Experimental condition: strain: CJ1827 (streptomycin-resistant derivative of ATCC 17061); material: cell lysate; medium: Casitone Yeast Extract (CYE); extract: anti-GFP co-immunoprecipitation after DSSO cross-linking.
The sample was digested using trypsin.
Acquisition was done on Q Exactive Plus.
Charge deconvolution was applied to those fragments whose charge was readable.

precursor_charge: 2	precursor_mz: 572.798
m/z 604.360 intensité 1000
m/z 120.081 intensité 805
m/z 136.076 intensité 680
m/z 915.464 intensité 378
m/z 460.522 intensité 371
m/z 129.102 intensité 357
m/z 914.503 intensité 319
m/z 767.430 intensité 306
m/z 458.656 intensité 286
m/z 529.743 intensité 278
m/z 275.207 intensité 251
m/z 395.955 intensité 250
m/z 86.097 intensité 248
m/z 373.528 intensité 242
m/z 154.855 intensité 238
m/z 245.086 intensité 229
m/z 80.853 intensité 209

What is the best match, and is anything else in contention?
ETFYSIEKK [firm]

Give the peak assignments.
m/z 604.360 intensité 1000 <y5+>
m/z 120.081 intensité 805 <immonium F>
m/z 136.076 intensité 680 <immonium Y>
m/z 915.464 intensité 378 <?>
m/z 460.522 intensité 371 <?>
m/z 129.102 intensité 357 <y1-H2O+>
m/z 914.503 intensité 319 <y7+>
m/z 767.430 intensité 306 <y6+>
m/z 458.656 intensité 286 <?>
m/z 529.743 intensité 278 <?>
m/z 275.207 intensité 251 <y2+>
m/z 395.955 intensité 250 <?>
m/z 86.097 intensité 248 <immonium L/I>
m/z 373.528 intensité 242 <?>
m/z 154.855 intensité 238 <?>
m/z 245.086 intensité 229 <?>
m/z 80.853 intensité 209 <?>

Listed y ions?
y2, y5, y6 and y7.

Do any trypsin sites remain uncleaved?
Yes; the enzyme missed 1, after K8.

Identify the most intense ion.
The peak at m/z 604.360 is y5+: the last 5 residues (SIEKK), charge 1+.